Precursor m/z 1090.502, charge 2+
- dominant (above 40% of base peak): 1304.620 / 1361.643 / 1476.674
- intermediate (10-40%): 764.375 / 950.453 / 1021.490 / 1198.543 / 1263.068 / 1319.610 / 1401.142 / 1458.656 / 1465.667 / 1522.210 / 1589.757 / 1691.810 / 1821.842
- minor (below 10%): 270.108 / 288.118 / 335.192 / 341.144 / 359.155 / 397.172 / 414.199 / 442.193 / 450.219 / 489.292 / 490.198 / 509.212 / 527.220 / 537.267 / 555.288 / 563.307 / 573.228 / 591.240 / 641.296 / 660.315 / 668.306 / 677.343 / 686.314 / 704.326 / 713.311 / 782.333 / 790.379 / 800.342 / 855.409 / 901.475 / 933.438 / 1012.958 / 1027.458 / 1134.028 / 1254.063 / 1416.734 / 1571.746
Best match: GETAMTIN(+0.98)GPWAWSNIDTSK (99%)
Molecular formula: C95H142N24O33S; Share of listed intensity explained: 68%; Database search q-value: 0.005
Matched peaks: y3 335.192 | y4 450.219 | y5 563.307 | y6 677.343 | y7 764.375 | y8 950.453 | y9 1021.490 | y11 1304.620 | y12 1361.643 | y13 1476.674 | y14 1589.757 | y16 1821.842 | b3 288.118 | b4 359.155 | b5 490.198 | b6 591.240 | b7 704.326 | y6-NH3 660.315 | y13-H2O 1458.656 | y14-H2O 1571.746 | b3-H2O 270.108 | b4-H2O 341.144 | b6-H2O 573.228 | b7-H2O 686.314

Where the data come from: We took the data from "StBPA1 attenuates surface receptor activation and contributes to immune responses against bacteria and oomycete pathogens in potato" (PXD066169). Derived from Solanum tuberosum. Recorded for this sample: material: recombinant protein (GST-StBPA) in vitro kinase reaction; treatment: MBP-StBAK1 kinase domain. Peptides were generated by digestion with trypsin. Run on Q Exactive.